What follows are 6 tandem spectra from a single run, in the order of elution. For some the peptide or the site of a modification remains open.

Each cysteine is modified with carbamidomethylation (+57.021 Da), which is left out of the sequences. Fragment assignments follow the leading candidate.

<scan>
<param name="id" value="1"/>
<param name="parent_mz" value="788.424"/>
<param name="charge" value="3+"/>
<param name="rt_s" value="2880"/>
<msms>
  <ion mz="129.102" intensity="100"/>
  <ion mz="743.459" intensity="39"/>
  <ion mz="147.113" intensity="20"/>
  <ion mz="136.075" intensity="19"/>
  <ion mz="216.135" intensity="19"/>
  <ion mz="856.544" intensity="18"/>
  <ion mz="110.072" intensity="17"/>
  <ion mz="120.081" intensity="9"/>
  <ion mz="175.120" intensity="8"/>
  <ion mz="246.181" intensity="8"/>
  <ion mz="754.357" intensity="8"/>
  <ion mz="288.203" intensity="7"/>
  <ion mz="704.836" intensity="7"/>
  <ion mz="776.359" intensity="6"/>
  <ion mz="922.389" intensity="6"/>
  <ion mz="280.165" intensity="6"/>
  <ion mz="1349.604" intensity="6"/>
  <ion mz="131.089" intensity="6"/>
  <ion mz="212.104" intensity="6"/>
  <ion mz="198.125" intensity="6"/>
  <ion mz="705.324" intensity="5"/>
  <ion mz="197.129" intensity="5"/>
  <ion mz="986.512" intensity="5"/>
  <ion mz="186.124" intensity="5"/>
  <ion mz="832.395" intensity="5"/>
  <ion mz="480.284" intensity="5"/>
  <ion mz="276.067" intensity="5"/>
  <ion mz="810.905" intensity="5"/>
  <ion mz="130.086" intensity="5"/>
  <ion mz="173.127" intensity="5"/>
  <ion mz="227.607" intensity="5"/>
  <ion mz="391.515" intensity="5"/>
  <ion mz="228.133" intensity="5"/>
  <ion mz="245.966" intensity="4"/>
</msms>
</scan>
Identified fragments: 147.113 y1 +K, 246.181 y2 +V, 743.459 y7, 856.544 y8 +I, 216.135 b2 +SK, 705.324 b6, 776.359 b7 +A, 704.836 b13^2+, 754.357 b14^2+ +V, 810.905 b15^2+ +I, 129.102 y1-18, 130.086 y1-17, 198.125 b2-18, 120.081 F immonium
Peptide matches:
1. SKAAW[Dioxidation]EAGKFGNEVIPVTVTVK - 35%

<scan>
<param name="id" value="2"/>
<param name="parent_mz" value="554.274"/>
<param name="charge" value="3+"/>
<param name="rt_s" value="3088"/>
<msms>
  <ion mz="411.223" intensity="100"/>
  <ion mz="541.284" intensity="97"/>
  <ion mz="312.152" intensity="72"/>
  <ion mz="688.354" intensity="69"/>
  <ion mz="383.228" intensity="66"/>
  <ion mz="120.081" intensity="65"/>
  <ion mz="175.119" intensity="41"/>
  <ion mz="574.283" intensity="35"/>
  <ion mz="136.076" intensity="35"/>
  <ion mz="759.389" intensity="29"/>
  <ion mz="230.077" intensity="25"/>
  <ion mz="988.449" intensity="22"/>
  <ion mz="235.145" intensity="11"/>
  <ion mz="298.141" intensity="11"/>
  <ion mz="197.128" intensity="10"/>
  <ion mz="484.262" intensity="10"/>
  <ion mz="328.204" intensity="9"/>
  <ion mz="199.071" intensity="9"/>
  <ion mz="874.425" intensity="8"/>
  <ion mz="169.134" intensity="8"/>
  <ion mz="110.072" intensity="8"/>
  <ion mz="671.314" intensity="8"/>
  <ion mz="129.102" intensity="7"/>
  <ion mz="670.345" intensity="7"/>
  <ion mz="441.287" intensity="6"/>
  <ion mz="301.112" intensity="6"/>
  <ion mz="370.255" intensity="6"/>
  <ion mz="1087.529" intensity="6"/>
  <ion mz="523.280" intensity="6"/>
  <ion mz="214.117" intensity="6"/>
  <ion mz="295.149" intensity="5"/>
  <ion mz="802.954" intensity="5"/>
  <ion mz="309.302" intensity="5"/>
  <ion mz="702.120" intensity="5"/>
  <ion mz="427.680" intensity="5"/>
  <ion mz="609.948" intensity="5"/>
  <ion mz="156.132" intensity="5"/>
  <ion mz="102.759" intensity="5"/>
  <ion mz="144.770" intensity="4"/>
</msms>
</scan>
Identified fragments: 175.119 y1 +R, 484.262 y4 +TAH, 541.284 y5 +G, 688.354 y6 +F, 759.389 y7 +A, 1087.529 y10 +VND, 197.128 b2 +[Delta:H(2)C(2)]-LG, 312.152 b3 +D, 411.223 b4 +V, 574.283 b5 +Y, 295.149 y2-17, 670.345 y6-18, 169.134 a2, 383.228 a4, 214.117 internal VN, 230.077 internal ND, 301.112 internal NDA, 110.072 H immonium, 120.081 F immonium, 136.076 Y immonium
Peptide matches:
1. [Delta:H(2)C(2)]-LGDVYVNDAFGTAHR - 90%
Modified residues: an acetaldehyde adduct on the N-terminus | Share of listed intensity explained: 83% | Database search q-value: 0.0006 | Residues the ladder does not order: L1-G2, V6-D8, T12-H14

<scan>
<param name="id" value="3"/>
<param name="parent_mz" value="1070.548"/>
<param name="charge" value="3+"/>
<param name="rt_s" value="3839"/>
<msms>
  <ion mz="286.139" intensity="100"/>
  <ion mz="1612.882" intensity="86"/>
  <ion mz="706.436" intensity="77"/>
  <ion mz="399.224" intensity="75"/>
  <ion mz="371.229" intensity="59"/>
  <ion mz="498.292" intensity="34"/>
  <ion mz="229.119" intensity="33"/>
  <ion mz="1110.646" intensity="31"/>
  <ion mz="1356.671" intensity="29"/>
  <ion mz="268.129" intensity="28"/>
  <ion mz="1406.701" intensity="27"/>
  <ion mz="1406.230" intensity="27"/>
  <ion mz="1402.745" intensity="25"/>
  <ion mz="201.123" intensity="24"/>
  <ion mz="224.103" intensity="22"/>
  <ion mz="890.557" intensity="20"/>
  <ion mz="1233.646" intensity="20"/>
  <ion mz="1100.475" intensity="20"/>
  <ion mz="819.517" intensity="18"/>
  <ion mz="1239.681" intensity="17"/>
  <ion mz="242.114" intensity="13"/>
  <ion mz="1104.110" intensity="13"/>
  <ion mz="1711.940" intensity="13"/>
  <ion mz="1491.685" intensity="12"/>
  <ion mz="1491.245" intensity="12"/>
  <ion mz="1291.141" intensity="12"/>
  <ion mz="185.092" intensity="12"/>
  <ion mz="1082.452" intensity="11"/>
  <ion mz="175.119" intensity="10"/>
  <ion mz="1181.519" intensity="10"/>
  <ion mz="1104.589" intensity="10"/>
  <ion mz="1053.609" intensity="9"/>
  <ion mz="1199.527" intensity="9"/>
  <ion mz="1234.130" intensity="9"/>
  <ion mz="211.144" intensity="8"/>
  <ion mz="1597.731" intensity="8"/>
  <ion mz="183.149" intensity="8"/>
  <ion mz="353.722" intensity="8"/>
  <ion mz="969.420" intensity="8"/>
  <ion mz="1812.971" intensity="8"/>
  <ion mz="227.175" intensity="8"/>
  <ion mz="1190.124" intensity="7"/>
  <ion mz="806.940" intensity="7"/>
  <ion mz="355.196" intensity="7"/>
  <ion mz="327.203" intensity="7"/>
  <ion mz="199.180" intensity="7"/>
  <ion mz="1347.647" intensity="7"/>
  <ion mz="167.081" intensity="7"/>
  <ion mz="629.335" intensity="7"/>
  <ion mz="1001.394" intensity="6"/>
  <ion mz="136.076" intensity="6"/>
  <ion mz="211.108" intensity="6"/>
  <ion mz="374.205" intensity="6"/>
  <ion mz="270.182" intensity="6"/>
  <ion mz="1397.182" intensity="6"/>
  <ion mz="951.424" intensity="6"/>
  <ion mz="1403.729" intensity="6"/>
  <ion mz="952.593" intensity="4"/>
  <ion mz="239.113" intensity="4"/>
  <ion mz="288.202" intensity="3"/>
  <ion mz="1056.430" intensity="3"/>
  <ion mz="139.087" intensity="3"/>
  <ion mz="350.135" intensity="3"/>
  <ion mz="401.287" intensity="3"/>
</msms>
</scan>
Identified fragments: 175.119 y1 +R, 288.202 y2 +L, 401.287 y3 +I, 706.436 y6 +PHA, 353.722 y6^2+, 819.517 y7 +L, 890.557 y8 +A, 1053.609 y9 +Y, 1110.646 y10 +G, 1239.681 y11 +E, 1402.745 y12 +Y, 1612.882 y14 +PI, 806.940 y14^2+, 1711.940 y15 +V, 1812.971 y16 +T, 1104.110 y20^2+, 1190.124 y22^2+ +GD, 1233.646 y23^2+ +S, 1291.141 y24^2+ +D, 1356.671 y25^2+ +M, 1406.230 y26^2+ +V, 1491.245 y28^2+ +GI, 229.119 b2 +[Delta:H(2)C(2)]-TT, 286.139 b3 +G, 399.224 b4 +I, 498.292 b5 +V, 629.335 b6 +M, 1597.731 b16, 1397.182 y26-18^2+, 211.108 b2-18, 268.129 b3-18, 201.123 a2, 371.229 a4, 183.149 internal PI-28, 199.180 internal IL-28, 211.144 internal PI, 227.175 internal IL, 239.113 internal TH, 270.182 internal GIV, 350.135 internal YEG, 374.205 internal PIY, 136.076 Y immonium
Peptide matches:
1. [Delta:H(2)C(2)]-TTGIVMDSGDGVTHTVPIYEGYALPHAILR - 90%
Modified residues: an acetaldehyde adduct on the N-terminus | Share of listed intensity explained: 80% | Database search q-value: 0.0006 | Residues the ladder does not order: T1-T2, G9-D10, G11-H14, P17-I18, P25-A27

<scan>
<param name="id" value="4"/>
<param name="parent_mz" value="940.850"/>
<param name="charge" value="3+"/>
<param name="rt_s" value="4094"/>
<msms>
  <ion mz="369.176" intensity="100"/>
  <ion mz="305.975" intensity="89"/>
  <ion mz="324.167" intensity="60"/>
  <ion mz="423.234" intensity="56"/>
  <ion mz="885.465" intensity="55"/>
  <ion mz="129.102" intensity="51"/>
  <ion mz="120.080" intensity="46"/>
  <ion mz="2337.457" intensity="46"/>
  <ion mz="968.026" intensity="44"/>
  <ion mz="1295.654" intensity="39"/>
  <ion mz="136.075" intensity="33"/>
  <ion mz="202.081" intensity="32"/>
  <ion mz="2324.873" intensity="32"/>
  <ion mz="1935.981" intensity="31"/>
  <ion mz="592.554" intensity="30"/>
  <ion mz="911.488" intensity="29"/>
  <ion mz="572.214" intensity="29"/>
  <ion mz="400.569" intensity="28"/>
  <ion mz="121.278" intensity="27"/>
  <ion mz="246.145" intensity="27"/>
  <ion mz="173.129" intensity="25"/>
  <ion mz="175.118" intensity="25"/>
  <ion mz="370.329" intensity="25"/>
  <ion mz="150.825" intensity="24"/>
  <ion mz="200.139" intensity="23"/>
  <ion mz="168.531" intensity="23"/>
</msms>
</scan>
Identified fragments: 246.145 y2 +NI, 885.465 y9, 324.167 b3 +VSH, 423.234 b4 +V, 1295.654 b14, 911.488 b19^2+, 968.026 b20^2+ +L, 369.176 internal PGVD
Peptide matches:
1. VSHVSTGGGASLELLEGKVLPGVDALSNI picked at isotope +1 - 60%

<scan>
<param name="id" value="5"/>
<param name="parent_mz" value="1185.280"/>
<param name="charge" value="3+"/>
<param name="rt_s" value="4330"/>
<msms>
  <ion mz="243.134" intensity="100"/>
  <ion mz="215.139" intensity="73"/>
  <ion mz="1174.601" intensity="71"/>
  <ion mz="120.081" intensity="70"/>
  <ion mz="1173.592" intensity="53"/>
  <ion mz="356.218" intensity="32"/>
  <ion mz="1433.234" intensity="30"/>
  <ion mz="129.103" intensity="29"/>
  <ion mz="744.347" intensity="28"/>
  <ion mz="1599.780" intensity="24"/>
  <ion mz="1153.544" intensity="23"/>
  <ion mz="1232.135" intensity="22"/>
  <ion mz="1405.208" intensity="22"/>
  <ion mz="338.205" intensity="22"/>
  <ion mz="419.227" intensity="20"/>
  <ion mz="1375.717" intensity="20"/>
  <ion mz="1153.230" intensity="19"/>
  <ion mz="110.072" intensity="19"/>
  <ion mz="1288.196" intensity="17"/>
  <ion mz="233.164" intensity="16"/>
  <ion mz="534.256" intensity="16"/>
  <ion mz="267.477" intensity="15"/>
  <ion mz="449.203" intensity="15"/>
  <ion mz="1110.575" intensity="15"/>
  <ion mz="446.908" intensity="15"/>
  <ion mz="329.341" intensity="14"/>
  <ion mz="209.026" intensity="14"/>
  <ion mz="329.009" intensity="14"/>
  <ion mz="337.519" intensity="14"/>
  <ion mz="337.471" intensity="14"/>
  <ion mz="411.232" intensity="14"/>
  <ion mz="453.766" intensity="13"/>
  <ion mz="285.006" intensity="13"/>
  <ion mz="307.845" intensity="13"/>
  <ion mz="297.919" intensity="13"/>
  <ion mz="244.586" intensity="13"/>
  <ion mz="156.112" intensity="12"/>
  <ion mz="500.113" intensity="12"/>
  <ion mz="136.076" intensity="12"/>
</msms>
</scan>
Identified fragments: 419.227 y4, 534.256 y5 +D, 1110.575 y20^2+, 1174.601 y21^2+ +Q, 1232.135 y22^2+ +N[Deamidated], 1375.717 y25^2+ +SSI, 1433.234 y26^2+ +D, 1599.780 y29^2+ +FSV, 243.134 b2 +EI, 356.218 b3 +L, 129.103 y1-18, 338.205 b3-18, 215.139 a2, 449.203 internal FSVD, 110.072 H immonium, 120.081 F immonium, 136.076 Y immonium
Peptide matches:
1. EILFSVDSSIN[Deamidated]QSIGGVILFHETLYQKDSQGK - 70%
2. EILFSVDSSINQ[Deamidated]SIGGVILFHETLYQKDSQGK - 10%
3. EILFSVDSSINQSIGGVILFHETLYQ[Deamidated]KDSQGK - 5%

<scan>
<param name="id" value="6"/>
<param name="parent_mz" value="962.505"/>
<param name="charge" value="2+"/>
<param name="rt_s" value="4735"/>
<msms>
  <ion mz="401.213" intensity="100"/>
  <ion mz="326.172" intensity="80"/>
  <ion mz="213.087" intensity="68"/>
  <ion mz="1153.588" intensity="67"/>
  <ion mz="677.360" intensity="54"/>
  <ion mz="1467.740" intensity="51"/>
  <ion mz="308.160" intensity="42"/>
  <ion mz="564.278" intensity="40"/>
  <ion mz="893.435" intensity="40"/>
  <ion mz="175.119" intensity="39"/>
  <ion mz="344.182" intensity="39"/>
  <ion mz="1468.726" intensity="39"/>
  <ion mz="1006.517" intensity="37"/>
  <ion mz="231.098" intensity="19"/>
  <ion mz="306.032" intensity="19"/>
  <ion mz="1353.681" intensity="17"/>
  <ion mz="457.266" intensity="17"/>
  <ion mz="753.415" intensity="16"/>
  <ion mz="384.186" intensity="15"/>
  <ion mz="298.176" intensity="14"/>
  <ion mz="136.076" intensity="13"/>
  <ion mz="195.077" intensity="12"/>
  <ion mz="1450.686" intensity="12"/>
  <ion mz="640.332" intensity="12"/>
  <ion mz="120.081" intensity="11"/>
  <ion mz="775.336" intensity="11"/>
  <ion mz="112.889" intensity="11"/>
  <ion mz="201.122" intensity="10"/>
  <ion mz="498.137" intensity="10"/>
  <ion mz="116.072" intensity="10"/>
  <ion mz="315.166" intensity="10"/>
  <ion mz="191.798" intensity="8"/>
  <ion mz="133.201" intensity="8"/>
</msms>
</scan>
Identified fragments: 175.119 y1 +R, 401.213 y3 +PE, 564.278 y4 +Y, 677.360 y5 +L, 893.435 y7 +TD, 1006.517 y8 +L, 1153.588 y9 +F, 1467.740 y12 +NSL, 231.098 b2 +[Acetyl]-ST, 344.182 b3 +L, 457.266 b4 +I, 384.186 y3-17, 213.087 b2-18, 326.172 b3-18, 640.332 b6-18, 753.415 b7-18, 201.122 internal SL, 315.166 internal INS, 120.081 F immonium, 136.076 Y immonium
Peptide matches:
1. [Acetyl]-STLINSLFLTDLYPER - 90%
Modified residues: acetylation on the N-terminus | Share of listed intensity explained: 78% | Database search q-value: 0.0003 | Residues the ladder does not order: S1-T2, N5-L7, T10-D11, P14-E15

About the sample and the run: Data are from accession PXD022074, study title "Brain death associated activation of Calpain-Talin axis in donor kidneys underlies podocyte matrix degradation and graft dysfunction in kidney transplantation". Sample from Homo sapiens. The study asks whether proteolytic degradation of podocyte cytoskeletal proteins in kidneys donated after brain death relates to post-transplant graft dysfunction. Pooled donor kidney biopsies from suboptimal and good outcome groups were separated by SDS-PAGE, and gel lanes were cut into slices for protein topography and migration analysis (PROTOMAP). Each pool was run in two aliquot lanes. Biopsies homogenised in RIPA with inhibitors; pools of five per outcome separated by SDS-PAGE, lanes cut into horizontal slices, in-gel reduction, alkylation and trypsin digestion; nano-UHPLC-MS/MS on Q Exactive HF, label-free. Proteins were cut into peptides with trypsin. Measurements were performed with Q Exactive HF as the instrument.